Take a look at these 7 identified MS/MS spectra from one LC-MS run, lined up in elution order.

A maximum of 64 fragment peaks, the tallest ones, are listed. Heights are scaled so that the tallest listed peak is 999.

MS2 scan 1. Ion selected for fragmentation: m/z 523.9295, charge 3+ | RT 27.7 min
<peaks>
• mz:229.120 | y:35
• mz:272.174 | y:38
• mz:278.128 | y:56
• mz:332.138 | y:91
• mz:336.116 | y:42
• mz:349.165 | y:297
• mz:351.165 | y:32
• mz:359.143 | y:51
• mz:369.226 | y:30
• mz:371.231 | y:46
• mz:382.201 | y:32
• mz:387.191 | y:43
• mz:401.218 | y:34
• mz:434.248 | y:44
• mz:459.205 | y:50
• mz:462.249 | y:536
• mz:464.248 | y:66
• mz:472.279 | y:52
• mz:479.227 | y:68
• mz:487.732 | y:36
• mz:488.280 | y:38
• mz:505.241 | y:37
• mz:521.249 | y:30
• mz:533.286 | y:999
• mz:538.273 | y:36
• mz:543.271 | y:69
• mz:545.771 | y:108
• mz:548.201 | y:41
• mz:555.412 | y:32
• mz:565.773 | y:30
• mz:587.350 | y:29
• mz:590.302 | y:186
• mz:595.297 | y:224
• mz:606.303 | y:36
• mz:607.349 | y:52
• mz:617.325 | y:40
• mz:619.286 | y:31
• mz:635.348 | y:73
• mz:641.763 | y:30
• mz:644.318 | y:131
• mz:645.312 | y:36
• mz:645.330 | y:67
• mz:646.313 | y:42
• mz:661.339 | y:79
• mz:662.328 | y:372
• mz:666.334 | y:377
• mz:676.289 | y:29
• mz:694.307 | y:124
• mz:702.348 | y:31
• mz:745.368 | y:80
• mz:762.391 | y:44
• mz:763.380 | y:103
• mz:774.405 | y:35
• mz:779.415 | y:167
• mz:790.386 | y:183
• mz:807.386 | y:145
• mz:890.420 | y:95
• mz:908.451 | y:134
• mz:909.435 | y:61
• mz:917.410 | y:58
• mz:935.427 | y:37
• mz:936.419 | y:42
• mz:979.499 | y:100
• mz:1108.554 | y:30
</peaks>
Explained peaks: 332.138: y2-NH3, 349.165: y2, 371.231: b3, 459.205: y8-H2O^2, 462.249: y3, 472.279: b4, 533.286: y4, 607.349: a5, 617.325: b5-H2O, 635.348: b5, 644.318: y5-H2O, 645.312: y5-NH3, 662.328: y5, 745.368: y6-H2O, 763.380: y6, 807.386: b7, 890.420: b8-H2O, 908.451: b8, 917.410: y8-H2O, 935.427: y8
Candidate: IKETYGDTEAIC[Propionamide]R
Estimated confidence: confident, 99%
Also possible: -
Mass error: +10.3 ppm
Bonds covered: 8 of 12
Protein match: Plasma membrane calcium-transporting ATPase 2 (ATP2B2, Q01814)

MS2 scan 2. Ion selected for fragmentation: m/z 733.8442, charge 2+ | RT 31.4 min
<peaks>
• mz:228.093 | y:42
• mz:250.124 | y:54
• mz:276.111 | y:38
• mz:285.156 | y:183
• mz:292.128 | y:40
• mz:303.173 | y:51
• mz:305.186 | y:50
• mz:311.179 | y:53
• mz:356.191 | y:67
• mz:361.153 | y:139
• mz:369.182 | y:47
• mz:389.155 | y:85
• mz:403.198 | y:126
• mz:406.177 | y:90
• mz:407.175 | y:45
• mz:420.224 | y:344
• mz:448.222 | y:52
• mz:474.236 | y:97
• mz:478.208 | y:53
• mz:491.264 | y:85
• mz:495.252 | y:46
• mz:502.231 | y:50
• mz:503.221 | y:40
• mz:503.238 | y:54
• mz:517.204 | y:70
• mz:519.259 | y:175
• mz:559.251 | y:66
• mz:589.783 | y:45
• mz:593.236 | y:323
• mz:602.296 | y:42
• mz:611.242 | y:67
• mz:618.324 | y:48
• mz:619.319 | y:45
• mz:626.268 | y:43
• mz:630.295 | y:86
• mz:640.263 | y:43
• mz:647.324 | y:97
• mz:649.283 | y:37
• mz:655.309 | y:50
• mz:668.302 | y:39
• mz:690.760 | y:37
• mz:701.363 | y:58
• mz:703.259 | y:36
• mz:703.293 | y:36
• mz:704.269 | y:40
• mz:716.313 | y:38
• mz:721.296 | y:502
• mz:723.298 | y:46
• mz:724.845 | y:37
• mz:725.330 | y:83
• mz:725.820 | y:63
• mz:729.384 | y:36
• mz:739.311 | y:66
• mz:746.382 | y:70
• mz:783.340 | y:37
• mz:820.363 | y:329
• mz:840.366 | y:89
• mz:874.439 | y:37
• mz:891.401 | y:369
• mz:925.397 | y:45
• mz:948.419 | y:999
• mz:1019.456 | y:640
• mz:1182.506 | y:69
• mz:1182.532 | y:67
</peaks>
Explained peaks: 285.156: b3, 292.128: int YAG, 356.191: int GAVQ, 420.224: a4, 448.222: b4, 478.208: y3, 491.264: a5, 502.231: b5-NH3, 517.204: int VQDC[Propionamide], 519.259: b5, 559.251: b6-NH3, 593.236: y4, 619.319: a7, 630.295: b7-NH3, 640.263: y11-NH3^2, 647.324: b7, 668.302: y12-H2O^2, 703.293: y5-H2O, 704.269: y5-NH3, 721.296: y5, 724.845: precursor-H2O^2, 725.330: precursor-NH3^2, 746.382: b8, 820.363: y6, 874.439: b9, 891.401: y7, 948.419: y8, 1019.456: y9, 1182.532: y10
Candidate: LGNYAGAVQDC[Propionamide]ER
Estimated confidence: confident, 99%
Also possible: -
Mass error: +8.1 ppm
Bonds covered: 8 of 12
Protein match: Small glutamine-rich tetratricopeptide repeat-containing protein alpha (SGTA, O43765)

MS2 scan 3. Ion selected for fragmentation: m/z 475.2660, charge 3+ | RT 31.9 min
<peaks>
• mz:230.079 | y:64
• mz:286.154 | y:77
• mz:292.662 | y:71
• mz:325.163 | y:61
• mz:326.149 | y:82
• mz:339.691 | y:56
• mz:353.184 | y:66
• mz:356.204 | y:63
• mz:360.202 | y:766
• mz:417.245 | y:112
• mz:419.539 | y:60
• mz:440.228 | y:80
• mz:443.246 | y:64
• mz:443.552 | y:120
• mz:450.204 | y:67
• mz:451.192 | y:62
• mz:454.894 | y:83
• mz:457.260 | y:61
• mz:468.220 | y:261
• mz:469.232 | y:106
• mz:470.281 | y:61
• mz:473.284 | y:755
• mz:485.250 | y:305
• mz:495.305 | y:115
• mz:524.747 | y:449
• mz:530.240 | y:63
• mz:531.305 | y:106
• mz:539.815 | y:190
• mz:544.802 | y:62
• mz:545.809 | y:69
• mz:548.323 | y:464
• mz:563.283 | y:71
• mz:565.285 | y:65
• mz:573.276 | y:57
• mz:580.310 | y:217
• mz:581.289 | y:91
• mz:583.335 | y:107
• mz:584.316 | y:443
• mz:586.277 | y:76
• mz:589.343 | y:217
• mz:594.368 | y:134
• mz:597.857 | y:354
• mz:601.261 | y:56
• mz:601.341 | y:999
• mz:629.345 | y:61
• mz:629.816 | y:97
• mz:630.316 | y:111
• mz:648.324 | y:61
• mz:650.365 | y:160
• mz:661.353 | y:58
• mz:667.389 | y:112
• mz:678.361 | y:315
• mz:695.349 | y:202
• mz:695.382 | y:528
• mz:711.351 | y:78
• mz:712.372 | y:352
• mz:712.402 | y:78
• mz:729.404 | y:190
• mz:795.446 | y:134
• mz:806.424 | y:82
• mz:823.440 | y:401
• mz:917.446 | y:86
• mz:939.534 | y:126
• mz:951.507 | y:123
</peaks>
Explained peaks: 230.079: b2, 286.154: y2-NH3, 292.662: y5-NH3^2, 360.202: y3, 468.220: b4-NH3, 470.281: y8^2, 473.284: y4, 485.250: b4, 495.305: int RPLQ, 539.815: y9-NH3^2, 548.323: y9^2, 584.316: y5-NH3, 589.343: y10-NH3^2, 597.857: y10^2, 601.341: y5, 667.389: a6, 678.361: b6-NH3, 695.382: b6, 712.372: y6-NH3, 729.404: y6, 795.446: a7, 806.424: b7-NH3, 823.440: b7, 939.534: y8, 951.507: b8
Candidate: DNVRPLQQLGQR
Estimated confidence: confident, 99%
Also possible: -
Mass error: +4.9 ppm
Bonds covered: 7 of 11
Protein match: Carbonic anhydrase 4 (CA4, P22748)

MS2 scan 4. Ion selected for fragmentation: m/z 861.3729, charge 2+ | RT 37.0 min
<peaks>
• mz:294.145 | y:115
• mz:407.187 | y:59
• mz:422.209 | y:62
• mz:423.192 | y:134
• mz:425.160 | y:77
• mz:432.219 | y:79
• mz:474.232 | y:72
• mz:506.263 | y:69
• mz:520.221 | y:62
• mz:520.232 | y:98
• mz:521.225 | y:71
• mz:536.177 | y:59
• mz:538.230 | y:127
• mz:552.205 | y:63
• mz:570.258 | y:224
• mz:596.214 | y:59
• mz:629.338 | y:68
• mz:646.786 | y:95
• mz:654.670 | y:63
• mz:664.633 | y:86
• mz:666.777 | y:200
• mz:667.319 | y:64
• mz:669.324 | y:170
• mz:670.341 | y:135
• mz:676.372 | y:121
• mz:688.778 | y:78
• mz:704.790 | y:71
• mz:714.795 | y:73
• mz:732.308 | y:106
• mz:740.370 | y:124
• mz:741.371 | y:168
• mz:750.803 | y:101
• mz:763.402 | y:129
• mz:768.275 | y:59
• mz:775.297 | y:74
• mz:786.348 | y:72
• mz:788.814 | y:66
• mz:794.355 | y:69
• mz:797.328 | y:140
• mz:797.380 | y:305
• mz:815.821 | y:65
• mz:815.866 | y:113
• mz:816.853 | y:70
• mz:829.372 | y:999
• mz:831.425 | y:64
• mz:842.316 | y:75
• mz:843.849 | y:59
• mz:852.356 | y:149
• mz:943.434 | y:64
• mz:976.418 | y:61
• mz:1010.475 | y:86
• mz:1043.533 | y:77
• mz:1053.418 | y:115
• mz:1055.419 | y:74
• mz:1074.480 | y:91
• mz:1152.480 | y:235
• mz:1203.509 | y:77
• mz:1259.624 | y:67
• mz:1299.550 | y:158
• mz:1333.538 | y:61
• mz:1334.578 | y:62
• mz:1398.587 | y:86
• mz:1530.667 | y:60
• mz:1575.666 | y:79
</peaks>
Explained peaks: 294.145: y2, 423.192: y3, 506.263: y4-CH4SO, 520.221: b4, 570.258: y4, 669.324: y5, 714.795: b11^2, 732.308: b6-CH4SO, 788.814: y12-NH3^2, 797.328: y12^2, 797.380: y6, 829.372: precursor-CH4SO^2, 852.356: precursor-H2O^2, 1053.418: b8, 1152.480: b9, 1299.550: b10, 1333.538: y10, 1398.587: y11-CH4SO
Candidate: KMEMEM[Oxidation]EQVFEM[Oxidation]K
Estimated confidence: probable, 90%
Also possible: KMEM[Oxidation]EMEQVFEM[Oxidation]K, unlikely, 10%
Mass error: +7.7 ppm
Bonds covered: 8 of 12
Protein match: Septin-7 (SEPTIN7, Q16181)

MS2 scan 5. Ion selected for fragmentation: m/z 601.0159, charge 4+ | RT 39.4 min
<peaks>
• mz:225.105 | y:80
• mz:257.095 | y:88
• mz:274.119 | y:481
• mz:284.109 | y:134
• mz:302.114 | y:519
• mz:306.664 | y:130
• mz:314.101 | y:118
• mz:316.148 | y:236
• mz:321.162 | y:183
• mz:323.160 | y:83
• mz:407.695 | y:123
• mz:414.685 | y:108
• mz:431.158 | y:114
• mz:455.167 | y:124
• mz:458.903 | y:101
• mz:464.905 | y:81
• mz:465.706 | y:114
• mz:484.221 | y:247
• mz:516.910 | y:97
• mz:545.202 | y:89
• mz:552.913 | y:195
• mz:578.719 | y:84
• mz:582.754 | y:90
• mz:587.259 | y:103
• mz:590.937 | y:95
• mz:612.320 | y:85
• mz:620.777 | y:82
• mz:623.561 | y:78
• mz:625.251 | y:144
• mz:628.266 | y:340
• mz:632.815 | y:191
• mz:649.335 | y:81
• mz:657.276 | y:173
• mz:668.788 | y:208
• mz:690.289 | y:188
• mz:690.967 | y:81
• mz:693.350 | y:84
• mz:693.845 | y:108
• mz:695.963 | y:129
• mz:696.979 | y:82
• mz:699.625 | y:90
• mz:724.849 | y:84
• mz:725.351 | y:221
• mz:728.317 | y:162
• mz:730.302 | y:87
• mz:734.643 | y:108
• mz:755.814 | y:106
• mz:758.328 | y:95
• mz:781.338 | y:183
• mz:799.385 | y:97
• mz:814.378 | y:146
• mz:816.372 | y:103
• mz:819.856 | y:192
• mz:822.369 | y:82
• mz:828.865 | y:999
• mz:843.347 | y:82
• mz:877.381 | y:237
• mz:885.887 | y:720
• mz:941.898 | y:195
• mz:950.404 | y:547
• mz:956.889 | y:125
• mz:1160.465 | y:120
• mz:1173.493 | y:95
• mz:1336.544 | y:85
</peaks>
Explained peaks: 274.119: int DW-CO, 302.114: int DW, 306.664: y4^2, 316.148: b3, 321.162: y2, 407.695: y6^2, 431.158: int DWE, 484.221: y3, 545.202: int DWEN, 552.913: y13^3, 578.719: y9-NH3^2, 612.320: y4, 695.963: y16^3, 728.317: b12-NH3^2, 814.378: y6, 819.856: y13-H2O^2, 828.865: y13^2, 877.381: y14-NH3^2, 885.887: y14^2, 941.898: y15-NH3^2, 950.404: y15^2, 1173.493: y9
Candidate: SLDWENPTEREDDSDKYC[Propionamide]K
Estimated confidence: confident, 99%
Also possible: -
Mass error: +7.0 ppm
Bonds covered: 9 of 18
Protein match: Glycogen debranching enzyme (AGL, P35573)

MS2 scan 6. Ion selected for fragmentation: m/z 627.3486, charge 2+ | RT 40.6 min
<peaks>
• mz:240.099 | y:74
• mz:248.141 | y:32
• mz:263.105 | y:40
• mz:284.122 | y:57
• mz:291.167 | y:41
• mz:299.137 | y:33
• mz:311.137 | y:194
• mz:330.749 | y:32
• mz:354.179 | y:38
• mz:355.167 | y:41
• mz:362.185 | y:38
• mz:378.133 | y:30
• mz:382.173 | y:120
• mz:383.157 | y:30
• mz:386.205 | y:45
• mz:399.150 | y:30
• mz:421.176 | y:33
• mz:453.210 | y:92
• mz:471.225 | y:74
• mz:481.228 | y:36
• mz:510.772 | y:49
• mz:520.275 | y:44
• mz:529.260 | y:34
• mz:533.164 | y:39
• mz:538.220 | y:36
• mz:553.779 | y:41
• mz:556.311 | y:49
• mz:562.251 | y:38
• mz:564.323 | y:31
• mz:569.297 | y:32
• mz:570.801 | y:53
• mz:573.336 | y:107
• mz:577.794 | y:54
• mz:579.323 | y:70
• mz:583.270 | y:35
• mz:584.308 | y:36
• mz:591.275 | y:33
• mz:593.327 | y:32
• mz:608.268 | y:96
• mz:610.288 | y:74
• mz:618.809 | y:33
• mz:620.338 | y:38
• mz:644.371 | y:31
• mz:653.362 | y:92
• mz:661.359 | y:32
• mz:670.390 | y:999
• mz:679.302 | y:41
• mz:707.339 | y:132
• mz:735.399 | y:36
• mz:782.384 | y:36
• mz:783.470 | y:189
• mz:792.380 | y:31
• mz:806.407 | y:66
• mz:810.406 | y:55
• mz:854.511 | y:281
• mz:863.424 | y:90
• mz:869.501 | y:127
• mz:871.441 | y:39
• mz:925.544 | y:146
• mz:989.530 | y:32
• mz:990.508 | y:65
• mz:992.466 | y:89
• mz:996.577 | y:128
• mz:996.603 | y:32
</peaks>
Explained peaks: 240.099: b2-H2O, 311.137: b3-H2O, 382.173: b4-H2O, 383.157: b4-NH3, 453.210: b5-H2O, 471.225: b5, 556.311: y5-NH3, 573.336: y5, 584.308: b6, 653.362: y6-NH3, 670.390: y6, 783.470: y7, 854.511: y8, 925.544: y9, 996.577: y10
Candidate: EQAAALPPTLSR
Estimated confidence: confident, 99%
Also possible: -
Mass error: +4.1 ppm
Bonds covered: 6 of 11
Protein match: Spectrin beta chain, non-erythrocytic 2 (SPTBN2, O15020)
Likely interfering peptide: FDDAVVQSDMK/2 at m/z 627.79, with 263.105: b2, 378.133: b3, 608.268: y5, 707.339: y6, 806.407: y7

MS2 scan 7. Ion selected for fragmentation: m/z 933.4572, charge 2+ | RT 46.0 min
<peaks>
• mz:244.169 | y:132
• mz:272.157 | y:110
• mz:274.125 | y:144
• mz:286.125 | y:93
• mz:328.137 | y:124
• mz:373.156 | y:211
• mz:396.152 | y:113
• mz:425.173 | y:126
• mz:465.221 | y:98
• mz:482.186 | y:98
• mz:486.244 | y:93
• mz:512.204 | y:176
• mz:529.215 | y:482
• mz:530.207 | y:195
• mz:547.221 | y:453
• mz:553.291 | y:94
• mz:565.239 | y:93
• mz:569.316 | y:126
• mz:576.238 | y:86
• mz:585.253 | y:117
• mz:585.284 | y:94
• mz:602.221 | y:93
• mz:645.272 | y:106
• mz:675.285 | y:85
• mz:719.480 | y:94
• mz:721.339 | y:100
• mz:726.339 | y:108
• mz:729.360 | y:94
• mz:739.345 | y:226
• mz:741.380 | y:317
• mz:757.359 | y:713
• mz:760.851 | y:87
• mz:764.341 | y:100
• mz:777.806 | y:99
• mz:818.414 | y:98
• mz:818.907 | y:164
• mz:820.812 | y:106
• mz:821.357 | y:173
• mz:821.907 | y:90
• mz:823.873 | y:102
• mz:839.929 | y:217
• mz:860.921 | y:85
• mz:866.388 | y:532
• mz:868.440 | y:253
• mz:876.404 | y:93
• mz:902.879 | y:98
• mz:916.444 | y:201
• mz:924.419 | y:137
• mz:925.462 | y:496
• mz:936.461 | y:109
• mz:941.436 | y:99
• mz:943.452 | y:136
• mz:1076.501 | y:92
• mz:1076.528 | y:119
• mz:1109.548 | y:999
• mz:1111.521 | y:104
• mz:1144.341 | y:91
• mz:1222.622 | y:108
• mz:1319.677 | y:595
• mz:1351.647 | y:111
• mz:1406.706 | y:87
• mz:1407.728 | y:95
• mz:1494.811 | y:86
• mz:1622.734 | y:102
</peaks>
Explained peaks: 244.169: y2, 286.125: b3, 373.156: b4, 529.215: b6-H2O, 547.221: b6, 729.360: a8, 739.345: b8-H2O, 741.380: y7, 757.359: b8, 925.462: y9, 941.436: b10, 1109.548: y11, 1222.622: y12, 1319.677: y13, 1406.706: y14, 1622.734: b17
Candidate: MGPSSSPIPSPSPSPTDPK
Estimated confidence: confident, 99%
Also possible: -
Mass error: +6.5 ppm
Bonds covered: 9 of 18
Protein match: Protein kinase C gamma type (PRKCG, P05129)

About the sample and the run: The specimen is from Homo sapiens. Cortex homogenised, sarkosyl-insoluble fraction isolated by ultracentrifugation, FASP trypsin digestion with acrylamide alkylation, C18 desalting; nanoElute C18 90 min gradient on timsTOF Pro in DDA-PASEF mode. Recorded for this sample: material: cerebral cortex; clinical group: Alzheimer disease; extract: sarkosyl-insoluble fraction. The digesting enzyme was trypsin. Spectrometer: timsTOF Pro.